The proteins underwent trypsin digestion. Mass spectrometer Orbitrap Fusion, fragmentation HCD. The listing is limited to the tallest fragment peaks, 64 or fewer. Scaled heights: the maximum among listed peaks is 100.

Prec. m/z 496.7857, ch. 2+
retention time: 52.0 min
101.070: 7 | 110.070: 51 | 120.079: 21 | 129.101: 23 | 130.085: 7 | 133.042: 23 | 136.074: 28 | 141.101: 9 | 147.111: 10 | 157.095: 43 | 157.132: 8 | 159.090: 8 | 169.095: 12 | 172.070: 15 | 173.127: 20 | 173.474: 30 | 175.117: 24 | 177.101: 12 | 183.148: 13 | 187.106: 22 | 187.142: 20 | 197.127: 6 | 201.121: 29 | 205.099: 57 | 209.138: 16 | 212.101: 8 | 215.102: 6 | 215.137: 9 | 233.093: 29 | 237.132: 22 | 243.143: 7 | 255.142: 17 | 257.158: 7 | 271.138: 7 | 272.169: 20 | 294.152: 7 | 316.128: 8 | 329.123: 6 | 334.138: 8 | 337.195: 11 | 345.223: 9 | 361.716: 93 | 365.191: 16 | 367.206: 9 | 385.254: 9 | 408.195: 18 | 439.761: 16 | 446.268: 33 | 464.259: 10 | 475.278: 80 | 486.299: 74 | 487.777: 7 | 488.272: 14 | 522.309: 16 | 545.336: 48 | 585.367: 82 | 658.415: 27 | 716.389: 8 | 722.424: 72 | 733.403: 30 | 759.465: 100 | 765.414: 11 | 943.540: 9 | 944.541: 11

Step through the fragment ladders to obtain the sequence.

Charge 2+ and m/z 496.7857 put the neutral mass of the precursor at 991.557 Da.

y series, reading in from the C-terminus, initial value water plus a proton (19.018):
y1 175.117: +156.099 = R
y2 272.169: +97.052 = P
y3 385.254: +113.085 = L/I
y4 486.299: +101.045 = T
y5 585.367: +99.068 = V
y6 722.424: +137.057 = H
Between the last y ion and the whole peptide (MH+): 270.14 = a gap that could be N + R

The b ladder begins at 1.007 (a proton) and is read from the N-terminus:
b2 172.070: +171.063 = a gap that could be G + N
b3 271.138: +99.068 = V
b4 408.195: +137.057 = H

Reading, N- to C-terminus: [171.063 Da]VHVTLPR (unresolved stretches are given as masses). Mass does not tell L from I, so L stands for either.

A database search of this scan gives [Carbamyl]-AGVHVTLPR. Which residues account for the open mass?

The gap of 171.063 is [Carbamyl]-AG, calculated 171.064.
Total: 991.556 Da calculated, 991.557 Da from the precursor.

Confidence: fairly confident
Labelled peaks:
imm H 110.070
b2 172.070
y1 175.117
a3 243.143
y2-NH3 255.142
b3 271.138
y2 272.169
int GVH 294.152
y6++ 361.716
y3 385.254
b4 408.195
y8++ 439.761
y4 486.299
prec-H2O++ 487.777
prec-NH3++ 488.272
y5 585.367
y6 722.424